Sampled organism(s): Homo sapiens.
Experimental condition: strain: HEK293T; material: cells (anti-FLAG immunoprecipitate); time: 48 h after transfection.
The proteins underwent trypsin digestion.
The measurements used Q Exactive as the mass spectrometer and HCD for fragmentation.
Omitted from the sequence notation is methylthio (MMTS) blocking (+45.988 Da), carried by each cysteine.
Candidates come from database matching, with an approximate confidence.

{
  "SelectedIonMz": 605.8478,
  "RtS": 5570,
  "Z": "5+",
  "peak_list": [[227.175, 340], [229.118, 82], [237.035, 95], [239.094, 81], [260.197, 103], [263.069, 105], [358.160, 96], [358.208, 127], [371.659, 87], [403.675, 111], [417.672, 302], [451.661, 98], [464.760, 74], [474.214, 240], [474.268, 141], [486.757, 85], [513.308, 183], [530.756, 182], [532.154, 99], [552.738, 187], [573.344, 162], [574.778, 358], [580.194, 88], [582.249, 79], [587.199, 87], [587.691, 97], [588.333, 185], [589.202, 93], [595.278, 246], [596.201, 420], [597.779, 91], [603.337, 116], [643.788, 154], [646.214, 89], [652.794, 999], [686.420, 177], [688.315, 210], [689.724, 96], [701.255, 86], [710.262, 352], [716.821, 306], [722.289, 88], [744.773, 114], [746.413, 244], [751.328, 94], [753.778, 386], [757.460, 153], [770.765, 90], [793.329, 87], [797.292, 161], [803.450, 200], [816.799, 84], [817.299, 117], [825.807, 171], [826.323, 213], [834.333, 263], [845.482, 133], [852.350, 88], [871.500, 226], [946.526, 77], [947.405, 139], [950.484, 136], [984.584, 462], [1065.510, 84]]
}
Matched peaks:
227.18  int. IL
229.12  int. DI
358.16  int. LED
358.21  y3
417.67  b7²⁺
474.21  b8²⁺
530.76  b9²⁺
582.25  b5
587.20  y11-H2O²⁺
587.69  y11-NH3²⁺
595.28  b10²⁺
596.20  y11²⁺
643.79  b11-H2O²⁺
652.79  b11²⁺
688.32  b12²⁺
701.26  y13-H2O²⁺
710.26  y13²⁺
716.82  b13²⁺
722.29  y6
744.77  y14-H2O²⁺
751.33  b14-H2O²⁺
753.78  y14²⁺
793.33  y7
797.29  y15²⁺
816.80  y16-H2O²⁺
817.30  y16-NH3²⁺
825.81  y16²⁺
834.33  b7
852.35  b16-H2O²⁺
947.41  b8
Peptide matches:
1. LSHEDDHILEDAGSSDISSDAACTNPNK plus a calcium ion in place of two protons (+37.947 Da), site not determined: fairly high, 90%
Protein match: PHD finger protein 3 (PHF3, Q92576)
Protein positions: 328-355
Protein's organism: Homo sapiens
Observed mass: 3024.203 Da